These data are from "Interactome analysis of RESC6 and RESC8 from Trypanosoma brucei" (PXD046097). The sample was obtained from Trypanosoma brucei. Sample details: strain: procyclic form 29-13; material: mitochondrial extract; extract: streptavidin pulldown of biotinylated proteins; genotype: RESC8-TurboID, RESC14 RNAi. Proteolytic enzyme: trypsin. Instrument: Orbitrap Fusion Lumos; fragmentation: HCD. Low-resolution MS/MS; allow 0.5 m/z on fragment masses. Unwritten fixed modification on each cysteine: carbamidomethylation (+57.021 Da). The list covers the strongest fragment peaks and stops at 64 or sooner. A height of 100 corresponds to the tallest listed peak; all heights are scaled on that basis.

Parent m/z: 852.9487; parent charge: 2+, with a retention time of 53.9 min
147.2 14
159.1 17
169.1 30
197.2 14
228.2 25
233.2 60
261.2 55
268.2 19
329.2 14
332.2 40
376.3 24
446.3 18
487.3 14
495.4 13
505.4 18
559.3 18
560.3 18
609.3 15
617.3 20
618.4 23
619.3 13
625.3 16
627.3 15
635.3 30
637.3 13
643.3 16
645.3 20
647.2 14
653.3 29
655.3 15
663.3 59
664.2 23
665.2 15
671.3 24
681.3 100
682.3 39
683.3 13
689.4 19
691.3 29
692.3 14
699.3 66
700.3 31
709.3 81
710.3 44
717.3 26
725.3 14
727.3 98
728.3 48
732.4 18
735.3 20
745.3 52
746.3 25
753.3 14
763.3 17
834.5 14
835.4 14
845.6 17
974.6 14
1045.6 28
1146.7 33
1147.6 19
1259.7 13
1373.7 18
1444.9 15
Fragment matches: y1 at 147.2; y3 at 376.3; y4 at 505.4; y5 at 618.4; y6 at 732.4; y7 at 845.6; y8 at 974.6; y9 at 1045.6; y10 at 1146.7; y11 at 1259.7; y12 at 1373.7; y13 at 1444.9; b2 at 261.2; b3 at 332.2; b4 at 446.3; b5 at 559.3; y4-H2O at 487.3; b6-NH3 at 643.3; a2 at 233.2; y10 M+1 at 1147.6
Suggested sequence: M(+15.99)LANLTAELNLETQK, 0.99
Modifications: oxidation on M1
Elemental formula: C72H125N19O26S
Explained intensity: 28%
Bond coverage: 12 of 14
Protein's organism: Trypanosoma brucei